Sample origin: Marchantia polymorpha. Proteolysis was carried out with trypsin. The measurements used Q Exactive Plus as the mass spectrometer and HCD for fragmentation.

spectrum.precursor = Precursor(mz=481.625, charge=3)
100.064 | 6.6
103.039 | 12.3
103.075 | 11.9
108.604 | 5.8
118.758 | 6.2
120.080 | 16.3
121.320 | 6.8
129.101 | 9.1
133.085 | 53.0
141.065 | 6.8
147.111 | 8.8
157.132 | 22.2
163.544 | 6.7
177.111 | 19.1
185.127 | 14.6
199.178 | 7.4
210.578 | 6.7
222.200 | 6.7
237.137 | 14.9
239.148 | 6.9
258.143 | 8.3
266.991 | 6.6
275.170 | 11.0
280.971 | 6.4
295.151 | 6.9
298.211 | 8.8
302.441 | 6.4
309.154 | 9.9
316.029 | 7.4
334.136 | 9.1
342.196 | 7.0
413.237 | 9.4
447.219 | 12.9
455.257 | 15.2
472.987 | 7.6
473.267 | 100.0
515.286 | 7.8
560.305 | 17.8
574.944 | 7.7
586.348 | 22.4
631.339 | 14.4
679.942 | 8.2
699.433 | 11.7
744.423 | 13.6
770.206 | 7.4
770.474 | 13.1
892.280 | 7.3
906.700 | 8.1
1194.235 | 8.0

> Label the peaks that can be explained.
147.111: y1 +K
275.170: y2 +Q
473.267: y4 +PT
237.137: y4^2+
586.348: y5 +I
699.433: y6 +L
770.474: y7 +A
185.127: b2 +LA
447.219: b4 +FD
560.305: b5 +L
744.423: b7 +IA
129.101: y1-18
258.143: y2-17
455.257: y4-18
157.132: a2
298.211: internal LIA
334.136: internal AFD
342.196: internal DLI
413.237: internal DLIA
120.080: imm F

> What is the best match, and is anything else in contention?
#1 LAFDLIALIPTQK (0.99)

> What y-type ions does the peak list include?
y1, y2, y4, y5, y6 and y7.

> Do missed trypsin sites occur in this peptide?
None present.

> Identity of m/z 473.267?
m/z 473.267 represents y4, namely the last 4 residues (PTQK), charge 1+.

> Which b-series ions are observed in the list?
b2, b4, b5 and b7.